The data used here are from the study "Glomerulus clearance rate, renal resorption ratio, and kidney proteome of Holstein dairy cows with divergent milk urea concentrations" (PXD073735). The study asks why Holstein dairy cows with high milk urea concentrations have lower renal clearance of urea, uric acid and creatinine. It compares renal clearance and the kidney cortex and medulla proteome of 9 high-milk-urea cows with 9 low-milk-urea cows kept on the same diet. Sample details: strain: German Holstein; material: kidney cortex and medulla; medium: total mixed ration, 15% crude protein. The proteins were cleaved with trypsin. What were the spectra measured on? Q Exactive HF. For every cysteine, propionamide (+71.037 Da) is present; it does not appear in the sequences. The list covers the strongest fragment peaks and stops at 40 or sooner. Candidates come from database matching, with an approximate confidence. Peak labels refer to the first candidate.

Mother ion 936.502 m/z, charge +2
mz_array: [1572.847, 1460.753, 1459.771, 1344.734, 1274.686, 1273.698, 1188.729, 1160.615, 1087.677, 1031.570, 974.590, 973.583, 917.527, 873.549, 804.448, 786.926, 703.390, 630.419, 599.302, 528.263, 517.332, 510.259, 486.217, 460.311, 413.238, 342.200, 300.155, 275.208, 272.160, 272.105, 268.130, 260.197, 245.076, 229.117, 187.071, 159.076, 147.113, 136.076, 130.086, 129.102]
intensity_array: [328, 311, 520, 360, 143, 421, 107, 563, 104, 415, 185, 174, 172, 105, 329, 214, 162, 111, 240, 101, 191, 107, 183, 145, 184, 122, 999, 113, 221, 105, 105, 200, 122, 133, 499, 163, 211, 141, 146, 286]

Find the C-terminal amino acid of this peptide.
K (lysine).

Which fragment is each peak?
147.113 y1 +K
275.208 y2 +K
517.332 y4 +EL
804.448 y7 +TAD
917.527 y8 +L
1031.570 y9 +N
1160.615 y10 +E
1273.698 y11 +L
1344.734 y12 +A
1459.771 y13 +D
1572.847 y14 +L
786.926 y14 2+
187.071 b2 +DA
300.155 b3 +I
413.238 b4 +L
528.263 b5 +D
599.302 b6 +A
129.102 y1-H2O
130.086 y1-NH3
510.259 b5-H2O
159.076 a2
272.160 a3
229.117 int. LD
245.076 int. DE
342.200 int. ILD

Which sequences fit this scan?
DAILDALENLTADELKK
Estimated probability: 99%

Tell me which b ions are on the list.
b2, b3, b4, b5 and b6.

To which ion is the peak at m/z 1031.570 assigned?
The ion observed at m/z 1031.570 is y9. It represents the last 9 residues (NLTADELKK), charge 1+.

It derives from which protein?
Apoptosis-associated speck-like protein containing a CARD (PYCARD, Q8HXK9), residues 6 to 22.